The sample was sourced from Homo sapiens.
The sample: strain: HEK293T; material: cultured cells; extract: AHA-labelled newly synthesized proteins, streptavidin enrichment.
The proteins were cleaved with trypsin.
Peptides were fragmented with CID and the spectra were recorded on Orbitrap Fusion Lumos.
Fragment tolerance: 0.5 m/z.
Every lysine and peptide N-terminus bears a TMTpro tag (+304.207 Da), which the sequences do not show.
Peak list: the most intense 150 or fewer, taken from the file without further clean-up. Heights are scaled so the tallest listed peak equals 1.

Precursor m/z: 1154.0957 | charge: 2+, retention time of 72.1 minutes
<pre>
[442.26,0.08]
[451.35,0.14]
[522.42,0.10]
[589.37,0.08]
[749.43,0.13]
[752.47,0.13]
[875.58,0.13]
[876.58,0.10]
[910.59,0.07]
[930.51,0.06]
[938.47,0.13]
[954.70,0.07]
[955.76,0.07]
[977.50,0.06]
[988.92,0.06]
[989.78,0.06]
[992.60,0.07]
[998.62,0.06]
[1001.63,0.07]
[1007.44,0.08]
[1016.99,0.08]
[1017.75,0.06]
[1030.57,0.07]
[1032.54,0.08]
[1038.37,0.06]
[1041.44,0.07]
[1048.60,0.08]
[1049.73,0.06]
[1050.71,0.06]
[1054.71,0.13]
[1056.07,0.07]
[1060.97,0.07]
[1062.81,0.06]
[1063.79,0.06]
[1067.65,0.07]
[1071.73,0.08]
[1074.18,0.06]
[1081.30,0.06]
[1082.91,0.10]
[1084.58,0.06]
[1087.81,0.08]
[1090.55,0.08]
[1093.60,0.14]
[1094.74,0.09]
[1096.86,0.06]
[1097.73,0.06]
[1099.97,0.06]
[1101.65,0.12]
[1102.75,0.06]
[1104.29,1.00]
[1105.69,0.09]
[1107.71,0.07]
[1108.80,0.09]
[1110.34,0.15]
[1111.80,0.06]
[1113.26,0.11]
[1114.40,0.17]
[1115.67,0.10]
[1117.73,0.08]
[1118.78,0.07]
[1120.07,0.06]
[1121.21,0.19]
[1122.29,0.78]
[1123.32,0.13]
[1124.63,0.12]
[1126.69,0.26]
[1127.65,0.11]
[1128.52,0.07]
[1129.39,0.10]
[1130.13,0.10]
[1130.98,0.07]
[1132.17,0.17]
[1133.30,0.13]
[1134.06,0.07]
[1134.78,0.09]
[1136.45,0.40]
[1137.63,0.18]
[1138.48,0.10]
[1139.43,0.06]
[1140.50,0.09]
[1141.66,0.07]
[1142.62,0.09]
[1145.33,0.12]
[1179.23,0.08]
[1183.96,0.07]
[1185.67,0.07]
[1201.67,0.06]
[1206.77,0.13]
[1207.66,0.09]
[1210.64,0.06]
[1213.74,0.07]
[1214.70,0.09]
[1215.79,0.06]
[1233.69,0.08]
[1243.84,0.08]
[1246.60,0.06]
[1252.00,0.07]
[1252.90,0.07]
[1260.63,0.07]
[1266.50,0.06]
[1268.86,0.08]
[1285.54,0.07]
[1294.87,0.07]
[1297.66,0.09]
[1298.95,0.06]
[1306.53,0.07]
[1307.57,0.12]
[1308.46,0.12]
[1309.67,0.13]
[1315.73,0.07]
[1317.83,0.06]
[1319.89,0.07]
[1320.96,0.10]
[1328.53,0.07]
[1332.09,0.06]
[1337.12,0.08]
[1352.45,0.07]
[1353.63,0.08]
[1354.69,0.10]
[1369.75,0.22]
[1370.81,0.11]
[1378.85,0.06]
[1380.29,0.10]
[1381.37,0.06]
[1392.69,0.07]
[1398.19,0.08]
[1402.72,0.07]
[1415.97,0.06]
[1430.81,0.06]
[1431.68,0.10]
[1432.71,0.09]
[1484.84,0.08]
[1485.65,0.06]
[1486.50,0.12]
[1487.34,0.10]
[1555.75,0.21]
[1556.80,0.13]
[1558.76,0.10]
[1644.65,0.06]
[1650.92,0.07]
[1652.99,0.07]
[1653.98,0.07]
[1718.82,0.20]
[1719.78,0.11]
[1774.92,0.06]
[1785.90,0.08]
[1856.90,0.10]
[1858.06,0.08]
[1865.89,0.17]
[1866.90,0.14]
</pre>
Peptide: HFYWYLTNEGIQYLR
Posterior probability: 0.99
PTMs: only the fixed ones
Formula: C105[13C]7H156N24[15N]2O27
Theoretical neutral mass: 2306.1809 Da
Backbone bonds with an ion: 9 of 14
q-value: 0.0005
Species: Homo sapiens
Neutral mass: 2306.177 Da
Residues the ladder does not order: N8-E9, G10-Q12, Y13-R15
Explained peaks:
y11 1369.75
y12 1555.75
y13 1718.82
y14 1865.89
y14 isotope 1866.90
y9 1093.60
y3 451.35
b3 752.47
y10 1206.77
y12 isotope 1556.80
y6 749.43
b4 938.47
b5 1101.65
parent-H2O^2+ 1145.33
y13 isotope 1719.78
y11 isotope 1370.81
b12 1856.90
b9 1558.76
y9 isotope 1094.74
y10 isotope 1207.66
b6 1214.70
b7-H2O 1297.66
b12 isotope 1858.06
b1 442.26
b2 589.37
a4 910.59
y8 992.60
b7 1315.73
b5 isotope 1102.75
b6 isotope 1215.79